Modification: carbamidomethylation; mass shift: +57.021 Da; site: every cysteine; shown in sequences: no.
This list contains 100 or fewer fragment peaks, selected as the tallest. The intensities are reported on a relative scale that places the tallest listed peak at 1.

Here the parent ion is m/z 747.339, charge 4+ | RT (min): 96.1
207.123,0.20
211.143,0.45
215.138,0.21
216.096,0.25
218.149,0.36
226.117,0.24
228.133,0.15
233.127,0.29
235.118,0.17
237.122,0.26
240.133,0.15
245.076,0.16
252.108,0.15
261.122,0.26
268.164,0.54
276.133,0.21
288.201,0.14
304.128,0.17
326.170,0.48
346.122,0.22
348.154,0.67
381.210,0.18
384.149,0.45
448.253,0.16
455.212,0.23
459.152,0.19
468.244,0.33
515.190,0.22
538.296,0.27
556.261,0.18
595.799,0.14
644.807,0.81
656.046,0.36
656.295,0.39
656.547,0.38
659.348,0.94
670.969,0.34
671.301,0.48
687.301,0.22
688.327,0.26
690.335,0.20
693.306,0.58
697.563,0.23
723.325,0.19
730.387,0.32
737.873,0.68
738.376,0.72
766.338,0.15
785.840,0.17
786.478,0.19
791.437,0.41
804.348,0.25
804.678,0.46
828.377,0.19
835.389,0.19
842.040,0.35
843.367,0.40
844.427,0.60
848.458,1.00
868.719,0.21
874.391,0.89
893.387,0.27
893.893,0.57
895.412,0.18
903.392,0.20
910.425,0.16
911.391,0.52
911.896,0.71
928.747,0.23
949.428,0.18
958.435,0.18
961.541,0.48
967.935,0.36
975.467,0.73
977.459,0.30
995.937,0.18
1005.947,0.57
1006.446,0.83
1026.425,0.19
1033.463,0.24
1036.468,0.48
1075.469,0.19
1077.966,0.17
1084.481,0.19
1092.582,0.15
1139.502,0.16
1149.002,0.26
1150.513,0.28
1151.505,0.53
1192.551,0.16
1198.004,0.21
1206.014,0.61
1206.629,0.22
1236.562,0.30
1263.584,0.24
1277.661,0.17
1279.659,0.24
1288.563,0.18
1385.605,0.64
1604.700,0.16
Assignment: TTYPIDETMIHNGQPHDSNFGYSYAK
Probability: 99%
Alternatives: none
Molecular formula: C132H188N34O44S | Bonds covered: 18 of 25 | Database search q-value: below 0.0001 | Observed mass: 2985.327 Da | Residues whose order the peaks leave open: D6-T8, H11-N12, G13-Q14, G21-Y22, A25-K26
Ions assigned: y23(3+) (874.39), y16(2+) isotope (911.90), b3-H2O (348.15), y12 (1385.61), y21(2+) (1206.01), y12(2+) (693.31), y10 (1151.51), y16(2+) (911.39), internal PID (326.17), y9 (1036.47), y6-NH3 (671.30), y21(3+) isotope (804.68), y23(4+) isotope (656.30), y23(4+) 2nd isotope (656.55), y2 (218.15), y23(4+) (656.05), y17(2+) (967.94), y22(3+) (842.04), y4 (468.24), y6 (688.33), y21(3+) (804.35), y18(2+) (1033.46), internal PIDE (455.21), y24(3+) (928.75), internal PIDETM (687.30), internal DET (346.12), y7 (835.39), y19-NH3(2+) (1075.47), internal PIDET (556.26), y8 (949.43), y11 (1288.56), y3 (381.21), y14(2+) (785.84), y20-H2O(2+) (1139.50)
Probable second peptide in the scan: QSAGGMLGPGVYLSR (2+), giving b2 (216.10), y4 (538.30), y7 (791.44), y8 (848.46), y9 (961.54), y10 (1092.58), y12 (1206.63), y13 (1277.66)

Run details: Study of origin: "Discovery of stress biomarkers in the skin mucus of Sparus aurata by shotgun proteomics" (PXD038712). In terms of species, the sample is from Sparus aurata. Experimental condition: material: skin mucus; treatment: hypoxia. The peptides result from digestion with trypsin. Measurements were performed with Q Exactive as the instrument.